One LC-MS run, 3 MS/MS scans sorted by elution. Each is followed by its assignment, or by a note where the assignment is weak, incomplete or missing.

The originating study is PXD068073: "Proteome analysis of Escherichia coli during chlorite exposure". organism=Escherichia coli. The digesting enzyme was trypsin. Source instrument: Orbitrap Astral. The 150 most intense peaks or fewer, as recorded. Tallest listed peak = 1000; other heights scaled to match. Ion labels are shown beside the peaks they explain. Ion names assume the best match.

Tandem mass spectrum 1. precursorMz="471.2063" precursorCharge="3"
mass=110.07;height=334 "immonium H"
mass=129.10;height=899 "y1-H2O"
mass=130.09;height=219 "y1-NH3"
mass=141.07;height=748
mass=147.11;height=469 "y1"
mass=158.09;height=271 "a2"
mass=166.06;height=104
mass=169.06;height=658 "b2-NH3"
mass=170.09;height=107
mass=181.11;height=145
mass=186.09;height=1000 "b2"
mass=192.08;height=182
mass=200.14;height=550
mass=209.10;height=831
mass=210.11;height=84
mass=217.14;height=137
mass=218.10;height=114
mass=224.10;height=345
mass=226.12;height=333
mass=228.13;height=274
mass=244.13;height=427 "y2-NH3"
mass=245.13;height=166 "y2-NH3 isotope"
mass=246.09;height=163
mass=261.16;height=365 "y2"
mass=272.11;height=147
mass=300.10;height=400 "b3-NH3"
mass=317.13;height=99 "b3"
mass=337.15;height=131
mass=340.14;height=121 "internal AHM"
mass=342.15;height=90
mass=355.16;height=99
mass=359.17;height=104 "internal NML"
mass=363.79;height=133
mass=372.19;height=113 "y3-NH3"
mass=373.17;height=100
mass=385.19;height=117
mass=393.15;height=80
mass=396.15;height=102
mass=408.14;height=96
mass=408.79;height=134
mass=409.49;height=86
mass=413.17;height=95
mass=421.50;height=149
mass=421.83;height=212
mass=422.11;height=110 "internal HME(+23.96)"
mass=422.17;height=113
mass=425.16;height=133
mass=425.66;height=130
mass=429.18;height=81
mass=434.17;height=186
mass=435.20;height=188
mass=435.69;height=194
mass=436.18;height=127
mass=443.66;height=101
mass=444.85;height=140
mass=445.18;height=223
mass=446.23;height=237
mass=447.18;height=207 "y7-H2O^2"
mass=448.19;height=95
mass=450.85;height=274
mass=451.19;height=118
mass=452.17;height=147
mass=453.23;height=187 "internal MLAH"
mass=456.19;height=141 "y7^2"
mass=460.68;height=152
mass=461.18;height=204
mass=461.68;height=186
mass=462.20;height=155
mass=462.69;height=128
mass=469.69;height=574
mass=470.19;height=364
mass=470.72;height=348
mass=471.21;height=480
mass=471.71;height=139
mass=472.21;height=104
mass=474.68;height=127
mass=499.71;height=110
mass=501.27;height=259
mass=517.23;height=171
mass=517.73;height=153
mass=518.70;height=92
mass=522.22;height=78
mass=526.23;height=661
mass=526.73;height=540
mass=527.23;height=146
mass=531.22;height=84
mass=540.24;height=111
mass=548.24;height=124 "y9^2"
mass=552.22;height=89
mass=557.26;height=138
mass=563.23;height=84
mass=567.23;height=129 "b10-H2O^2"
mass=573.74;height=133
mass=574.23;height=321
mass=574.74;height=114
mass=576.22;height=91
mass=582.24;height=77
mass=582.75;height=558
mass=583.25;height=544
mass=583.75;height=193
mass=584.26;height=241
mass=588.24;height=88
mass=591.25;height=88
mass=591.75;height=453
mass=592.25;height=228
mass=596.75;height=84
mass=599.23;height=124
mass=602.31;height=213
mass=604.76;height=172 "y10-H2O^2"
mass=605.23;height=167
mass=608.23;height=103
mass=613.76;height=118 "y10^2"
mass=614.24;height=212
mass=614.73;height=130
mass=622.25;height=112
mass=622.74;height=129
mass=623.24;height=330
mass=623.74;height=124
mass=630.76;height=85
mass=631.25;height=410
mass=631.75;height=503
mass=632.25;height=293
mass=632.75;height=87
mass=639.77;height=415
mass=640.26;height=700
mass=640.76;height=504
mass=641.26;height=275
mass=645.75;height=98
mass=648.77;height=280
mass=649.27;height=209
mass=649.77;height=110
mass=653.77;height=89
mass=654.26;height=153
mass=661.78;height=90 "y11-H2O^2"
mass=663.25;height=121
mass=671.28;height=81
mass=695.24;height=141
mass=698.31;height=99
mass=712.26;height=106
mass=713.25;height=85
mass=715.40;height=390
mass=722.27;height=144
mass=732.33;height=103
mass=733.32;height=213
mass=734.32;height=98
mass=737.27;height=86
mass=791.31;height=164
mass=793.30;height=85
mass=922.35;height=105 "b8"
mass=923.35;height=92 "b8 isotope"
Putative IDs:
* ANMLAHMETQNK with an aluminium ion in place of three protons (+23.958 Da) (unlocalised)	probable
Precursor neutral mass: 1410.597 Da

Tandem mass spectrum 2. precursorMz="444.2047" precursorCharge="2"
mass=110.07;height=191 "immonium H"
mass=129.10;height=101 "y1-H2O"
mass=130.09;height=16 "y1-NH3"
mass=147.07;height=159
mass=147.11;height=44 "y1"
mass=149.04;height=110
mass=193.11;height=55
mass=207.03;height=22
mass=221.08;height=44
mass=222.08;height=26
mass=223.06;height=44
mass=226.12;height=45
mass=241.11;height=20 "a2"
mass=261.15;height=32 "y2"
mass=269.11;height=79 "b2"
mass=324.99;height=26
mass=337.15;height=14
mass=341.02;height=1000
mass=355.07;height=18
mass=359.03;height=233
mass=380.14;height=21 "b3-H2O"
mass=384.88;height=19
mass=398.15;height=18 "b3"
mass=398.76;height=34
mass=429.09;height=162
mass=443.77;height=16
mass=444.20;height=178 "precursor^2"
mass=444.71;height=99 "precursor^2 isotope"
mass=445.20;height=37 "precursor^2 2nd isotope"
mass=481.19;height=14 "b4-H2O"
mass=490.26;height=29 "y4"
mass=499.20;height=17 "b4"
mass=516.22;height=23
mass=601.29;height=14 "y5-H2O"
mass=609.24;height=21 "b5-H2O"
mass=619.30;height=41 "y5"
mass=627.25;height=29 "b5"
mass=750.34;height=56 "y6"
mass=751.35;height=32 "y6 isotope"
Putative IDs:
* HMETQNK	confident
Theoretical neutral mass: 886.3967 Da; Backbone bonds with an ion: 6 of 6; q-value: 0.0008; Precursor neutral mass: 886.395 Da; Cleavage: one end was not made by the enzyme

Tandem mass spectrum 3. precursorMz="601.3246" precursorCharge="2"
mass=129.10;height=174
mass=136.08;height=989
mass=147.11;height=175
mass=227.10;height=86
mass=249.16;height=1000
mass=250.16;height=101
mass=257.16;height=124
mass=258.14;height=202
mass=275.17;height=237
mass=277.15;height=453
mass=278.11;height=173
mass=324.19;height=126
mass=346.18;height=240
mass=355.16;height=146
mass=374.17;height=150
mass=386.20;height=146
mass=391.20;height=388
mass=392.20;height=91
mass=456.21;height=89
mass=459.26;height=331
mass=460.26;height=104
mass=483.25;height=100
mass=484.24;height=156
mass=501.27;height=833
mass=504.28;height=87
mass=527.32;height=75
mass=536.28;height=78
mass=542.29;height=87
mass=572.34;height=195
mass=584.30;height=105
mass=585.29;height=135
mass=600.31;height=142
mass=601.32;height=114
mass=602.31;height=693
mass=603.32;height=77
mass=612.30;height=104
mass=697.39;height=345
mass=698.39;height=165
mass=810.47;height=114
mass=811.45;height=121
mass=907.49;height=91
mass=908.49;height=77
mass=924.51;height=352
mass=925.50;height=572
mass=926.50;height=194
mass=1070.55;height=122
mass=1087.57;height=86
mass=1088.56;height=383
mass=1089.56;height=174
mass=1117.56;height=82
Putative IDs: no peptide assigned
Precursor neutral mass: 1200.635 Da